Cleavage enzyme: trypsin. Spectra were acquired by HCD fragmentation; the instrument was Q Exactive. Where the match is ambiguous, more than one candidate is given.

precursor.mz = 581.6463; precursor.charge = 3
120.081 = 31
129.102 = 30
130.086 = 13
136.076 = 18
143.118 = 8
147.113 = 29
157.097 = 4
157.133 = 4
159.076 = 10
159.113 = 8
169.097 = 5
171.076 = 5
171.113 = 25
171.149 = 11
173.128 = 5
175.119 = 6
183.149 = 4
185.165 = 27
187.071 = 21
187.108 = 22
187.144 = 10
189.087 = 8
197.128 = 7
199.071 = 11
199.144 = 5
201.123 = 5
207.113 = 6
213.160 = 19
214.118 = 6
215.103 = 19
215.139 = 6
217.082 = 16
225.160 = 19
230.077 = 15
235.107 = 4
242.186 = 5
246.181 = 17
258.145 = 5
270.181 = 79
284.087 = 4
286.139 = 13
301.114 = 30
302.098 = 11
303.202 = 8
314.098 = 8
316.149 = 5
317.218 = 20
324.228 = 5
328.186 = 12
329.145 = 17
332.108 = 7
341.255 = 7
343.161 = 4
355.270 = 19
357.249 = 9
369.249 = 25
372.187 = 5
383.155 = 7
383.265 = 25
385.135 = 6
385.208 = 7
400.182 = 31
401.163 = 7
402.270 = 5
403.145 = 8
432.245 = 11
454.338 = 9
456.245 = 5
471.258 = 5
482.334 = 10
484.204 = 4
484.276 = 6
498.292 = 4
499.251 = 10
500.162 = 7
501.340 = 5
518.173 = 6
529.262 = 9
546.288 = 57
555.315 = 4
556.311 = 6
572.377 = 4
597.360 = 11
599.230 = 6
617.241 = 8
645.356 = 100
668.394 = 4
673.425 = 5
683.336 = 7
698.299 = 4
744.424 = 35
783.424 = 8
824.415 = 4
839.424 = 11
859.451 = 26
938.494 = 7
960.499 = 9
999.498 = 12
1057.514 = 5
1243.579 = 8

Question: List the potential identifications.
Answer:
1) IGVIVDADTDVVNDAVK: 99%

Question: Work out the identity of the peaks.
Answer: 129.102 [y1-H2O]; 130.086 [y1-NH3]; 143.118 [a2]; 147.113 [y1]; 157.097 [int(GV)]; 159.076 [int(DA-CO)]; 159.113 [y3^2]; 171.113 [b2]; 171.149 [int(VV-CO)]; 185.165 [int(VI-CO)]; 187.071 [int(DA)]; 187.108 [int(VD-CO)]; 189.087 [int(DT-CO)]; 199.071 [int(DT-H2O)]; 199.144 [int(VV)]; 213.160 [int(VI)]; 214.118 [int(VN)]; 215.103 [int(VD)]; 217.082 [int(DT)]; 230.077 [int(ND)]; 242.186 [a3]; 246.181 [y2]; 270.181 [b3]; 286.139 [int(VDA)]; 301.114 [int(NDA)]; 302.098 [int(DAD)]; 314.098 [int(DTD-H2O)]; 316.149 [int(TDV)]; 317.218 [y3]; 328.186 [int(IVD)]; 329.145 [int(VND)]; 332.108 [int(DTD)]; 355.270 [a4]; 369.249 [int(GVIV)]; 383.265 [b4]; 400.182 [int(VNDA)]; 401.163 [int(VDAD)]; 403.145 [int(DADT)]; 432.245 [y4]; 454.338 [a5]; 482.334 [b5]; 529.262 [y5-NH3]; 546.288 [y5]; 597.360 [b6]; 645.356 [y6]; 668.394 [b7]; 744.424 [y7]; 783.424 [b8]; 859.451 [y8]; 960.499 [y9]; 999.498 [b10]; 1057.514 [y10-H2O]; 1243.579 [y12-H2O]